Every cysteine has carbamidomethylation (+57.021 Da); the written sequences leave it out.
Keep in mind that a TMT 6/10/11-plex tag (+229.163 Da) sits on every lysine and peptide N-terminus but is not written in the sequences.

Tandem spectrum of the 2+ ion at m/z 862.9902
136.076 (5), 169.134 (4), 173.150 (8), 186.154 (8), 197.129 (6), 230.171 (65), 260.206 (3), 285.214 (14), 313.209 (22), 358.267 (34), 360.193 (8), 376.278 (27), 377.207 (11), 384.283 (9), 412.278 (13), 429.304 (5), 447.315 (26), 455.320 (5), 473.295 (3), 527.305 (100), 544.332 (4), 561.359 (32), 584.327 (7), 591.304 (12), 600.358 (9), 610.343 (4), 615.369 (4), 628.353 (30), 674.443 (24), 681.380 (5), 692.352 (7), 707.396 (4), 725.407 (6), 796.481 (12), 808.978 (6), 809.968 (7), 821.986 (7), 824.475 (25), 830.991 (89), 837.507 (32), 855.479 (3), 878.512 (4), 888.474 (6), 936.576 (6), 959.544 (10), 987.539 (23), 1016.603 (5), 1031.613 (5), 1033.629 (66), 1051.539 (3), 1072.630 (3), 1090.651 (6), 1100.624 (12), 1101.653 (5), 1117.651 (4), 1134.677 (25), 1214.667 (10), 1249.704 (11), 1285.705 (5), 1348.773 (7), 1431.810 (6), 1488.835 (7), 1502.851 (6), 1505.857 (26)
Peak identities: 136.076 (immonium Y) | 230.171 (intact tag) | 358.267 (y1-H2O) | 360.193 (int. PVY) | 376.278 (y1) | 377.207 (b1) | 412.278 (b2-CH4SO) | 429.304 (y2-H2O) | 447.315 (y2) | 527.305 (b3-CH4SO) | 544.332 (y3-NH3) | 561.359 (y3) | 591.304 (b3) | 628.353 (b4-CH4SO) | 674.443 (y4) | 692.352 (b4) | 725.407 (b5-CH4SO) | 824.475 (b6-CH4SO) | 830.991 (parent-CH4SO++) | 837.507 (y5) | 888.474 (b6) | 936.576 (y6) | 987.539 (b7-CH4SO) | 1016.603 (y7-NH3) | 1033.629 (y7) | 1051.539 (b7) | 1100.624 (b8-CH4SO) | 1117.651 (y8-NH3) | 1134.677 (y8) | 1214.667 (b9-CH4SO) | 1249.704 (y9) | 1285.705 (b10-CH4SO) | 1348.773 (y10)
Sequence: M(ox)VDTPVYLNAK
Estimated confidence: high
Formula: C72[13C]8H131N15[15N]2O22S
Calculated monoisotopic mass: 1723.9584 Da
Intensity explained: 77%
Bonds covered: 10 of 10
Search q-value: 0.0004
Source protein: Citryl-CoA lyase (Dhaf_3086, B8G048)
Stretches of unproven order: none

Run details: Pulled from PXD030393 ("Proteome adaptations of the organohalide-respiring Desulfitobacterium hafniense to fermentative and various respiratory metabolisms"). Derived from Desulfitobacterium hafniense DCB-2. Experimental condition: strain: DCB-2; material: cells; extract: OFF-Gel peptide fraction; fraction: 04. Protease used: trypsin. Which instrument and fragmentation? Orbitrap Fusion Lumos and HCD.